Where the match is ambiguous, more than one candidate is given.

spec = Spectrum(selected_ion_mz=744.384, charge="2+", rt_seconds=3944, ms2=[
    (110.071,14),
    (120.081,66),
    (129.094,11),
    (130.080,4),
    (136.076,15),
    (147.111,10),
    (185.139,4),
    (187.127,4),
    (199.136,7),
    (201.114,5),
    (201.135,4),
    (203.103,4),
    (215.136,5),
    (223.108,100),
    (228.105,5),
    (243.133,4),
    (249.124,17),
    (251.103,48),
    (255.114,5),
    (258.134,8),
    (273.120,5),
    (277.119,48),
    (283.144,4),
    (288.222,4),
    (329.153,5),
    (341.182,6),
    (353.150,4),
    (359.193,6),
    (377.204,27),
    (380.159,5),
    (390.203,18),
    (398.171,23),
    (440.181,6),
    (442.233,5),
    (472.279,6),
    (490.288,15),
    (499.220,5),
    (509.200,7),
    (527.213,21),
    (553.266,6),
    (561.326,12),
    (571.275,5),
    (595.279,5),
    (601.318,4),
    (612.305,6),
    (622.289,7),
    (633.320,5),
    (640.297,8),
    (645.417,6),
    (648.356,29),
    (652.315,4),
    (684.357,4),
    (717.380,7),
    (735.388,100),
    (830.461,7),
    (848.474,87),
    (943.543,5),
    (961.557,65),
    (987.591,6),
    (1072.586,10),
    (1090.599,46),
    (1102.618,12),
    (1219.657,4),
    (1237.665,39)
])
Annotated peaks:
  147.111 y1 +K
  377.204 y3 +TE
  490.288 y4 +L
  561.326 y5 +A
  648.356 y6 +S
  735.388 y7 +S
  848.474 y8 +L
  961.557 y9 +L
  1090.599 y10 +E
  1237.665 y11 +F
  251.103 b2 +SY
  398.171 b3 +F
  527.213 b4 +E
  640.297 b5 +L
  359.193 y3-H2O
  472.279 y4-H2O
  717.380 y7-H2O
  830.461 y8-H2O
  943.543 y9-H2O
  1072.586 y10-H2O
  1219.657 y11-H2O
  380.159 b3-H2O
  509.200 b4-H2O
  622.289 b5-H2O
  223.108 a2
  499.220 a4
  612.305 a5
  243.133 internal-EL
  249.124 internal-FE-CO
  277.119 internal-FE
  390.203 internal-FEL
  440.181 internal-YFE
  553.266 internal-YFEL
  120.081 imm(F)
  136.076 imm(Y)
Leading candidate: SYFELLSSALTEK
Estimated confidence: 0.99
Modifications: none
Formula: C68H106N14O23
Calculated monoisotopic mass: 1486.7555 Da
Bonds covered: 10 of 12
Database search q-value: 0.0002
Precursor neutral mass: 1486.753 Da
Stretches of unproven order: S1-Y2, T11-E12

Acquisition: The digestion used trypsin.